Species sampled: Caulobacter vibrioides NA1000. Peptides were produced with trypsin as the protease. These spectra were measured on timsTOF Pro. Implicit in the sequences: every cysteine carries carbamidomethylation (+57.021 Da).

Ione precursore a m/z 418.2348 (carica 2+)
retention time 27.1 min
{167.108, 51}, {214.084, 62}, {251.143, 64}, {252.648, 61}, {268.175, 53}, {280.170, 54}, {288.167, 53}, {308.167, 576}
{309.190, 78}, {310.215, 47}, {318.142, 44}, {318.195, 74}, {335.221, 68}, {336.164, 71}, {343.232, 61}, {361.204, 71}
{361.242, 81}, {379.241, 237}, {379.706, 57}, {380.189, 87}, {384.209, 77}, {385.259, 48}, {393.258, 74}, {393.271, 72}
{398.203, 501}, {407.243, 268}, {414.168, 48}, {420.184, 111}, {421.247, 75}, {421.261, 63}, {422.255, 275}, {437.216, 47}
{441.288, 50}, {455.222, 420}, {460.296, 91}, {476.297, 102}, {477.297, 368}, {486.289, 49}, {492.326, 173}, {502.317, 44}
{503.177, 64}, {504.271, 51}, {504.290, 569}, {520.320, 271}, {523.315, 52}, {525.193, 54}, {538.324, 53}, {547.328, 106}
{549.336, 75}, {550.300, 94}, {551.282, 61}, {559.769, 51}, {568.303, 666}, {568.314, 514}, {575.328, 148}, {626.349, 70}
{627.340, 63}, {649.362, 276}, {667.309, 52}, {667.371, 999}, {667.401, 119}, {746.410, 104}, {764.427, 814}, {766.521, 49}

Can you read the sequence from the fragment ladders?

For the precursor at m/z 418.2348 in charge state 2+, the neutral mass is 834.455 Da.

With water plus a proton (19.018) as the starting point, the y ladder from the C-terminus reads:
y ion 398.203: +379.185 = a stretch of undetermined residues
y ion 455.222: +57.019 = G
y ion 568.314: +113.092 = L/I
y ion 667.371: +99.057 = V
y ion 764.427: +97.056 = P
Difference between MH+ and the last y ion: 71.04 = A

Combined: APVLG<gap 379.185>. These steps give only the mass of each gap. I and L are not distinguished.

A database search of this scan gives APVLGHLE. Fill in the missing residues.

HLE weighs 379.186, for the gap of 379.185.
Total: 834.460 Da calculated, 834.455 Da from the precursor.

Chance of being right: 0.99
Peak assignments:
  288.17 b6(2+)
  380.19 y3-H2O
  398.20 y3
  437.22 y4-H2O
  455.22 y4
  504.29 internal-PVLGH
  550.30 y5-H2O
  568.31 y5
  575.33 b6
  649.36 y6-H2O
  667.37 y6
  746.41 y7-H2O
  764.43 y7